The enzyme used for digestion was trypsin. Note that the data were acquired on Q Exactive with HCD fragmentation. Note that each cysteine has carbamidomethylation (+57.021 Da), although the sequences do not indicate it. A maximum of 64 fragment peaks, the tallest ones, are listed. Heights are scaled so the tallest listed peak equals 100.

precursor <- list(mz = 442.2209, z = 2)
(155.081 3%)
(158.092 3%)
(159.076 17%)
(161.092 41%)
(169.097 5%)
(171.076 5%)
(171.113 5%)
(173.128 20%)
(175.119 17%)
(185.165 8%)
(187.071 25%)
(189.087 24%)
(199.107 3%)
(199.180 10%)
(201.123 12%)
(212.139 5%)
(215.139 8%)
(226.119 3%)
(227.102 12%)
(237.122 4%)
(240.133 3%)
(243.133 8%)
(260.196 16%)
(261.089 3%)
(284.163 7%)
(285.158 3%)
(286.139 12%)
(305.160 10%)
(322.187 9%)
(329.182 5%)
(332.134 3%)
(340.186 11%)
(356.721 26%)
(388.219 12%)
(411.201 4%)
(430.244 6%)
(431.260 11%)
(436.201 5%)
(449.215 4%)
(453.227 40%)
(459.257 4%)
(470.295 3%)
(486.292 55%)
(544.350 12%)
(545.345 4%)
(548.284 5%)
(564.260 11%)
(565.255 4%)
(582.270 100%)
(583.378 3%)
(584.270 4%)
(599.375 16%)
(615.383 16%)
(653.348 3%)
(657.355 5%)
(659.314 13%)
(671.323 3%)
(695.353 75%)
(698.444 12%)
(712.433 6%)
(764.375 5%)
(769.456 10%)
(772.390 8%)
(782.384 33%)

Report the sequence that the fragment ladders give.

Taking the precursor at m/z 442.2209 with its charge of 2+, we get a neutral mass of 882.427 Da.

Starting from water plus a proton (19.018), the y series reads from the C-terminus:
y1 175.119: +156.101 = R
y2 322.187: +147.068 = F
y3 453.227: +131.040 = M
y4 582.270: +129.043 = E
y5 695.353: +113.083 = L/I
y6 782.384: +87.031 = S
Subtract the last y ion from the whole peptide (MH+): 101.05 = T

So the match is TSIEMFR, and its mass works out to 882.427 Da. The steps do not tell L from I, so the letters chosen there are not shown by the ladders.

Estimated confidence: near certain
Assignments: y1-NH3 158.092, a2 161.092, b2-H2O 171.076, internal SI-CO 173.128, y1 175.119, b2 189.087, internal SI 201.123, internal IE-CO 215.139, internal IE 243.133, internal EM 261.089, b3-H2O 284.163, y2-NH3 305.160, y2 322.187, y3-NH3 436.201, y3 453.227, y4-H2O 564.260, y4 582.270, y5 695.353, y6-H2O 764.375, y6 782.384